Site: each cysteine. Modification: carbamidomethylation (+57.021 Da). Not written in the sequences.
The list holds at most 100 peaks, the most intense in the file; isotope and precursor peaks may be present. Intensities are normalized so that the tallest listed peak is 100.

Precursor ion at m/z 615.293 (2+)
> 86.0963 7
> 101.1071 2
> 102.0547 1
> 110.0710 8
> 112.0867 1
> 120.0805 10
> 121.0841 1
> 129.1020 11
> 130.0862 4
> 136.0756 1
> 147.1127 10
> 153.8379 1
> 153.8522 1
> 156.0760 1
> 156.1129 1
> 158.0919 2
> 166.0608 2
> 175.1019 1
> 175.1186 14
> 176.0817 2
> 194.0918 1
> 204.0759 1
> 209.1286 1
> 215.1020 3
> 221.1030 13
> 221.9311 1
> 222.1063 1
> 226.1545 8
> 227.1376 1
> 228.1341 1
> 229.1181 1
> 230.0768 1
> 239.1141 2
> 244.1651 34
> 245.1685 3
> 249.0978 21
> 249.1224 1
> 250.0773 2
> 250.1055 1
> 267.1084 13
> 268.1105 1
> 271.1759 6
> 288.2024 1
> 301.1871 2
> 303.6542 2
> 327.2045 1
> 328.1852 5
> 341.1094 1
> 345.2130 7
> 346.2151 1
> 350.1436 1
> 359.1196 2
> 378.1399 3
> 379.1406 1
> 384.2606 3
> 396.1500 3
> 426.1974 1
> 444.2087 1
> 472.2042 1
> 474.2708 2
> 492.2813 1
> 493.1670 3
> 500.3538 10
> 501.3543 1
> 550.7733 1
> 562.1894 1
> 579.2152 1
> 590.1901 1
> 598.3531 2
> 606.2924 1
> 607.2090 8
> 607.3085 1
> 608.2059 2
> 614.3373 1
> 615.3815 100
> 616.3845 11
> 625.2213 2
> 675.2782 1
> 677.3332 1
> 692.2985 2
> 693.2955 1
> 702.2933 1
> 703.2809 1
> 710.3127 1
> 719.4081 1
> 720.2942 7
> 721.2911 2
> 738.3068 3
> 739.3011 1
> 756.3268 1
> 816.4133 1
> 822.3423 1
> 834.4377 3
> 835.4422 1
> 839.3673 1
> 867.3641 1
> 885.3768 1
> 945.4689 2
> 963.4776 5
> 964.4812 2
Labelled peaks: 147.1127 y1, 244.1651 y2, 345.2130 y3, 492.2813 y4, 719.4081 y6, 834.4377 y7, 963.4776 y8, 550.7733 y9^2, 267.1084 b2, 396.1500 b3, 625.2213 b5, 738.3068 b6, 885.3768 b7, 129.1020 y1-H2O, 130.0862 y1-NH3, 226.1545 y2-H2O, 227.1376 y2-NH3, 327.2045 y3-H2O, 328.1852 y3-NH3, 474.2708 y4-H2O, 945.4689 y8-H2O, 249.0978 b2-H2O, 378.1399 b3-H2O, 493.1670 b4-H2O, 607.2090 b5-H2O, 720.2942 b6-H2O, 867.3641 b7-H2O, 102.0547 a1, 239.1141 a2, 710.3127 a6, 606.2924 precursor-H2O^2, 228.1341 internal NI, 230.0768 internal DN, 249.1224 internal FT, 341.1094 internal EDN-H2O, 359.1196 internal EDN, 472.2042 internal EDNI, 86.0963 imm L/I, 101.1071 imm K, 110.0710 imm H, 120.0805 imm F, 121.0841 imm F M+1, 245.1685 y2 M+1, 268.1105 b2 M+1, 346.2151 y3 M+1, 379.1406 b3-H2O M+1, 721.2911 b6-H2O M+1, 835.4422 y7 M+1, 964.4812 y8 M+1
Likeliest peptide: EHEDNIFTPK, confident
Mods: none
Elemental formula: C54H80N14O19
Matched intensity: 50%
Protein match: Progesterone-induced-blocking factor 1 (PIBF1, Q8WXW3)
Protein positions: 728-737
Neutral mass: 1228.571 Da
Residues the ladder does not order: none

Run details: The study covers Caenorhabditis elegans and Homo sapiens. The study examines how metazoan cells clear proteins made by stop codon readthrough into the 3′UTR, involving the BAG6 chaperone complex and the ribosome collision sensor GCN1. Proteomics covers affinity pull-downs (GFP-Trap interactome and mRNA pull-down of a YFP reporter) from C. elegans and samples from human HEK293 cells. The peptides result from digestion with trypsin. Run on Q Exactive HF, fragmented with HCD.